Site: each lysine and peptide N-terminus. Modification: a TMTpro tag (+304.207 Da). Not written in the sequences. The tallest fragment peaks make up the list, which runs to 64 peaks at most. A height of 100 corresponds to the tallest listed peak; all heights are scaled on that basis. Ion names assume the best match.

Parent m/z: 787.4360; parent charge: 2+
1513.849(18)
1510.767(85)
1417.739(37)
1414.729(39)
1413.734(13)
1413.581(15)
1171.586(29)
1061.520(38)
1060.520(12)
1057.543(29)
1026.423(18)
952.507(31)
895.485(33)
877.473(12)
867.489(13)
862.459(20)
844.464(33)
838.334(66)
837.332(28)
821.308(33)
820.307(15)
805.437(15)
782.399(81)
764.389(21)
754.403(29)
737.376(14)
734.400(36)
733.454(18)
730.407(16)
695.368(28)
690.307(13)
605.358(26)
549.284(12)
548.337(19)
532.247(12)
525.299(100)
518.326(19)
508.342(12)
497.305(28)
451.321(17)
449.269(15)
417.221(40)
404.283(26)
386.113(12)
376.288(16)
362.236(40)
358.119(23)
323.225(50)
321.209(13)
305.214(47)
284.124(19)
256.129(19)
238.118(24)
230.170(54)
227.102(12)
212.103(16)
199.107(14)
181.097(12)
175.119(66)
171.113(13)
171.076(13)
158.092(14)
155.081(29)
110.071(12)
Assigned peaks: y1-17 158.092; y1 175.119; intact tag 305.214; a1 376.288; b1 404.283; y3 417.221; b2 518.326; b4 730.407; y7 844.464
Likeliest peptide: VNPDVLTNNQR
Confidence: 90%
Runners-up: none found
PTMs: only the fixed ones
Monoisotopic mass: 1572.8545 Da
Precursor error: +1.9 ppm
Explained intensity: 16%
Bonds covered: 5 of 10
Protein: Sciellin (Scel, Q9EQG3)
Measured neutral mass: 1572.857 Da
Order not shown by the fragments: P3-D4, V5-N8, N9-Q10

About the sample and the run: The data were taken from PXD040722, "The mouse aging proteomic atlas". Sample origin: Mus musculus. Recorded for this sample: strain: C57BL/6J; genotype: wild type; mixed in run: ages 6, 15, 24 and 30 months. Protein digestion was performed with trypsin. The mass spectrometer used for acquisition was Orbitrap Fusion Lumos.